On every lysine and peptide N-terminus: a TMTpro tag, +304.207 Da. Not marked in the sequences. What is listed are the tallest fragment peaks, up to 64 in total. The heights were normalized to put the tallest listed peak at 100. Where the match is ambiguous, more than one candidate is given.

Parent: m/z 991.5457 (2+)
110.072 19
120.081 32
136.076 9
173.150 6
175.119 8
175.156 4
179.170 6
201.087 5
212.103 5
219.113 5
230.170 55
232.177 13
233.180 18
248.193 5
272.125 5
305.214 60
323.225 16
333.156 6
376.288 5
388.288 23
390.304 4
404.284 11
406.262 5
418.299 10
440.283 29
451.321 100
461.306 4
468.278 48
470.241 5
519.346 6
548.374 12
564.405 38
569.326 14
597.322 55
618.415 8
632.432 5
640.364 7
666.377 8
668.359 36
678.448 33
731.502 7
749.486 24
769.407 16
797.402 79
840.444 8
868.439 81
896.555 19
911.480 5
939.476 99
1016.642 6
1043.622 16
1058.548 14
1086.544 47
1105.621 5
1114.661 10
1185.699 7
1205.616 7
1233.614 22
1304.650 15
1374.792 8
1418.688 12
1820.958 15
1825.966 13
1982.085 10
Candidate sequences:
#1 YEAEAAFFANLK | near certain
Formula: C81[13C]14H142N16[15N]4O25
Monoisotopic mass: 1981.0806 Da
Bond coverage: 11 of 11
From protein: cGMP-dependent protein kinase 1 (PRKG1, Q13976)
Position in protein: 345-356
Species: Homo sapiens
Measured neutral mass: 1981.077 Da
Stretches of unproven order: none
Peak assignments:
120.081 imm F
136.076 imm Y
201.087 internal EA
219.113 internal AF
272.125 internal AEA
305.214 whole tag
333.156 internal FAN
440.283 a1
451.321 y1
468.278 b1
564.405 y2
569.326 a2
597.322 b2
640.364 a3
668.359 b3
678.448 y3
749.486 y4
769.407 a4
797.402 b4
840.444 a5
868.439 b5
896.555 y5
911.480 a6
939.476 b6
1043.622 y6
1058.548 a7
1086.544 b7
1114.661 y7
1185.699 y8
1205.616 a8
1233.614 b8
1304.650 b9
1418.688 b10
1982.085 precursor

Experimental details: The sample analysed here came from Homo sapiens. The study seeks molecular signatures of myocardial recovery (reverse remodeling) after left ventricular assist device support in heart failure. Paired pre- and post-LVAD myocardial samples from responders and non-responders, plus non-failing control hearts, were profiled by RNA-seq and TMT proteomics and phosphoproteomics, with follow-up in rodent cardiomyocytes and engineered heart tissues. Protease: trypsin. The experiment used Q Exactive HF-X as its mass spectrometer. Peaks come from MaxQuant's processed lists, in which most multiply charged fragments are given as 1+.